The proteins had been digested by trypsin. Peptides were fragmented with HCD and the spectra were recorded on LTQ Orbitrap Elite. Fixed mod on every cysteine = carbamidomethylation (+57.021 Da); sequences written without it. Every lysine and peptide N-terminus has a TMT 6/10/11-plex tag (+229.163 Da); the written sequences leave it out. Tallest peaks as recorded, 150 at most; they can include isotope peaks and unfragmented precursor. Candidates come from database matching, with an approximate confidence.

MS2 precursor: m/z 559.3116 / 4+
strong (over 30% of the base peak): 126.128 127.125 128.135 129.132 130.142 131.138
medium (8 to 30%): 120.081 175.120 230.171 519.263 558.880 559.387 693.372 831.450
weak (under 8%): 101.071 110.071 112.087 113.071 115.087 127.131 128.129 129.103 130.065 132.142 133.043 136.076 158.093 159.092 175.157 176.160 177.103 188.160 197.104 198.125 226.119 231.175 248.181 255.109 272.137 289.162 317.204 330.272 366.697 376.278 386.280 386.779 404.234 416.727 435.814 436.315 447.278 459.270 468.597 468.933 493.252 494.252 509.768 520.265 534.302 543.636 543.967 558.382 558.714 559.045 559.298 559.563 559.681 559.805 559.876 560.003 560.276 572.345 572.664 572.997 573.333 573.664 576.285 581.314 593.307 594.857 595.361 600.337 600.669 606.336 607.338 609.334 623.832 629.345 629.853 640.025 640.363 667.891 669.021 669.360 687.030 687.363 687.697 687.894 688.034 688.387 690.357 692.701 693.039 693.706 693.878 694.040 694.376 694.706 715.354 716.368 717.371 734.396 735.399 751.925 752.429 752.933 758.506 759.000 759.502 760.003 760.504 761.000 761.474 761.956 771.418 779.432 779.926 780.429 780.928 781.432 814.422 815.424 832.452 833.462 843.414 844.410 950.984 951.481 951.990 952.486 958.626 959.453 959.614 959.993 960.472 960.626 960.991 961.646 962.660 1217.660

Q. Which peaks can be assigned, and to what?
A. Imm-Q 101.07; Imm-R-NH3 112.09; Imm-F 120.08; reporter ion 126.13; reporter ion 127.13; reporter ion 127.13; reporter ion 128.13; reporter ion 128.14; reporter ion 129.13; reporter ion 130.14; reporter ion 131.14; reporter ion iso1 132.14; y1-NH3 158.09; Imm-W 159.09; y1 175.12; int. PQ-CO 198.13; int. PQ 226.12; cleaved tag 230.17; cleaved tag iso1 231.18; y2-NH3 272.14; y2 289.16; b1 317.20; b5^2+ 366.70; b2 404.23; b8^3+ 468.60; b8^3+ iso1 468.93; y4 493.25; y4 iso1 494.25; b3 519.26; b3 iso1 520.27; b10^3+ 543.64; b10^3+ iso1 543.97; y12^3+ 572.66; y12^3+ iso1 573.00; y12^3+ iso2 573.33; y12^3+ iso3 573.66; b4 576.29; y8^2+ 594.86; y8^2+ iso1 595.36; b12^3+ 600.34; b12^3+ iso1 600.67; y5 606.34; y5 iso1 607.34; y9^2+ 687.89; b5-NH3 715.35; y6-NH3 717.37; y6 734.40; y6 iso1 735.40; y10^2+ 751.93; y10^2+ iso1 752.43; y10^2+ iso2 752.93; y7-NH3 814.42; y7-NH3 iso1 815.42; y7 831.45; y7 iso1 832.45; y7 iso2 833.46; b6-NH3 843.41; b6-NH3 iso1 844.41

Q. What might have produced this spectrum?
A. SSN[Deamidated]GRQWKPQLGFNR [99%]

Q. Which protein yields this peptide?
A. 5'-3' exoribonuclease 2 (Xrn2, Q9DBR1), residues 789 to 803.

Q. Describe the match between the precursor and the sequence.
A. m/z (calc) = 559.3103; error = +2.3 ppm.

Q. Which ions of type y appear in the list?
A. y1, y2, y4, y5, y6, y7, y8, y9, y10 and y12.